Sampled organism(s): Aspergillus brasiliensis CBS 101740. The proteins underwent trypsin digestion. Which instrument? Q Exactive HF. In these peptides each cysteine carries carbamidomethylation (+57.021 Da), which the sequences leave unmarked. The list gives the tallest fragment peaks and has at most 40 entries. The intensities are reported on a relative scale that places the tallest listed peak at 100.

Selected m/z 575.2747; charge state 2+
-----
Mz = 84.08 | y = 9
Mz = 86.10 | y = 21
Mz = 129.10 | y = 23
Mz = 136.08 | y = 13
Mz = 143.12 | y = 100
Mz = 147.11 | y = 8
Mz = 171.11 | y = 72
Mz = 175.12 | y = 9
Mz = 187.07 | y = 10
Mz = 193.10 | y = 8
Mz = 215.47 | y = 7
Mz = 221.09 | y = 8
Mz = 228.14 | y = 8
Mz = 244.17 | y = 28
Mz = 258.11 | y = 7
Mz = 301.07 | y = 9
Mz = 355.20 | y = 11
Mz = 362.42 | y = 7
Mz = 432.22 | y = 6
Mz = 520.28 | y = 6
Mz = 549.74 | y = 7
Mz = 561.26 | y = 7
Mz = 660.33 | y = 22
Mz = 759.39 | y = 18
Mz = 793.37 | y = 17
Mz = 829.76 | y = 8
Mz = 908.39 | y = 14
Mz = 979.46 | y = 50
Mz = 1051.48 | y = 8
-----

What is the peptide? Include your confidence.
VAADGESFEPK
Est. probability: 0.99

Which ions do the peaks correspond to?
84.08,Imm-K-NH3
129.10,y1-H2O+
143.12,a2+
147.11,y1+
171.11,b2+
187.07,AD internal
244.17,y2+
355.20,y3-H2O+
520.28,y4+
793.37,y7+
908.39,y8+

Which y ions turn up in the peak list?
y1, y2, y4, y7 and y8.

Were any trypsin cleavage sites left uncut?
None were missed.